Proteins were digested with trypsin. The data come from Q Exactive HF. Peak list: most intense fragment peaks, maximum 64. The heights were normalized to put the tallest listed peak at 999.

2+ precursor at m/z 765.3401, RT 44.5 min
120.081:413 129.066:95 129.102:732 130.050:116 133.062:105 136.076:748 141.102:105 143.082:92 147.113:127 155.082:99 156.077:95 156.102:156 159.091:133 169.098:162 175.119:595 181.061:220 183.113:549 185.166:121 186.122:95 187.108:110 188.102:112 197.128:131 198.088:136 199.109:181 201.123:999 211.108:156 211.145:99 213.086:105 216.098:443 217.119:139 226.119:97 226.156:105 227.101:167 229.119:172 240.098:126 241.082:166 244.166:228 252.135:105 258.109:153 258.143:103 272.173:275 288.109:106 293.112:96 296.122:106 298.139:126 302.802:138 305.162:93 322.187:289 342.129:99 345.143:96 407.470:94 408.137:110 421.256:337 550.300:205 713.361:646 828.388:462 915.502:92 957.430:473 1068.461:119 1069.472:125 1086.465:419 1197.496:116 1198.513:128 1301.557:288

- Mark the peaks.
  - 175.12: y_1 +R
- 322.19: y_2 +F
- 421.26: y_3 +V
- 550.30: y_4 +E
- 713.36: y_5 +Y
- 828.39: y_6 +D
- 957.43: y_7 +E
- 1086.47: y_8 +E
- 1301.56: y_10 +SQ
- 229.12: b_2 +EV
- 305.16: y_2-NH3
- 1068.46: y_8-H2O
- 1197.50: y_9-NH3
- 211.11: b_2-H2O
- 298.14: b_3-H2O
- 201.12: a_2
- 169.10: internal-VS-H2O
- 187.11: internal-VS
- 188.10: internal-SQ-CO
- 198.09: internal-SQ-H2O
- 216.10: internal-SQ
- 240.10: internal-QE-H2O
- 258.11: internal-QE
- 293.11: internal-YE
- 345.14: internal-SQE
- 120.08: imm(F)
- 136.08: imm(Y)
- 1069.47: y_8-H2O+i

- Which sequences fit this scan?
  - EVSQEEDYEVFR - very strong, 99%

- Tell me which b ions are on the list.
  b2.